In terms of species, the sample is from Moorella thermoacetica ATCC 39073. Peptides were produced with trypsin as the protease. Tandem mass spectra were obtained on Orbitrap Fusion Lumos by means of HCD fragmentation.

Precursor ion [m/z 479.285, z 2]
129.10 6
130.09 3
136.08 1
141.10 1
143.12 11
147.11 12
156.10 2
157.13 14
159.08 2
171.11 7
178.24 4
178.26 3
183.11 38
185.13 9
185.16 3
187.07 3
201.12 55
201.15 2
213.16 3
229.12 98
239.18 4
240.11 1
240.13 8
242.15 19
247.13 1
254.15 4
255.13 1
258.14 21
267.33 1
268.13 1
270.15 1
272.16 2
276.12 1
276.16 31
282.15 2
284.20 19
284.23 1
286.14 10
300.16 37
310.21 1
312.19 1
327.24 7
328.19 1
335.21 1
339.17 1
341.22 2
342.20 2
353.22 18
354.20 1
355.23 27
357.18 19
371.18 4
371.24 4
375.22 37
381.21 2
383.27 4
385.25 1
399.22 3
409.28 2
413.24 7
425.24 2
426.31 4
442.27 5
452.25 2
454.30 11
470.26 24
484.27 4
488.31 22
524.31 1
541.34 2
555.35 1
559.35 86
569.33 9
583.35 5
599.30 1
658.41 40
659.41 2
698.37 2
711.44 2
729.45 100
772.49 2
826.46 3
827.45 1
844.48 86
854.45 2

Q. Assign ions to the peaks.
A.
m/z 147.11: y1
m/z 276.16: y2
m/z 375.22: y3
m/z 488.31: y4
m/z 559.35: y5
m/z 658.41: y6
m/z 729.45: y7
m/z 844.48: y8
m/z 229.12: b2
m/z 300.16: b3
m/z 399.22: b4
m/z 470.26: b5
m/z 583.35: b6
m/z 129.10: y1-H2O
m/z 130.09: y1-NH3
m/z 258.14: y2-H2O
m/z 541.34: y5-H2O
m/z 711.44: y7-H2O
m/z 826.46: y8-H2O
m/z 827.45: y8-NH3
m/z 282.15: b3-H2O
m/z 381.21: b4-H2O
m/z 452.25: b5-H2O
m/z 201.12: a2
m/z 272.16: a3
m/z 442.27: a5
m/z 555.35: a6
m/z 143.12: internal-AV-CO
m/z 157.13: internal-AL-CO
m/z 159.08: internal-DA-CO
m/z 171.11: internal-AV
m/z 185.13: internal-AL
m/z 185.16: internal-LV-CO
m/z 187.07: internal-DA
m/z 213.16: internal-LV
m/z 242.15: internal-AVA
m/z 284.20: internal-VAL
m/z 286.14: internal-DAV
m/z 342.20: internal-LVE
m/z 355.23: internal-AVAL
m/z 357.18: internal-DAVA
m/z 383.27: internal-VALV
m/z 413.24: internal-ALVE

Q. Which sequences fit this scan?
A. {"LDAVALVEK": "99%"}

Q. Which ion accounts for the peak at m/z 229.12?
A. Identity of m/z 229.12: b2 - the first 2 residues (LD), charge 1+.

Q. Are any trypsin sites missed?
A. The peptide contains none.

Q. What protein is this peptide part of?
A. Argininosuccinate synthase (argG, Q2RG67), residues 241 to 249; the same sequence is also encoded elsewhere (other genes: 1).

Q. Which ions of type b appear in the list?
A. b2, b3, b4, b5 and b6.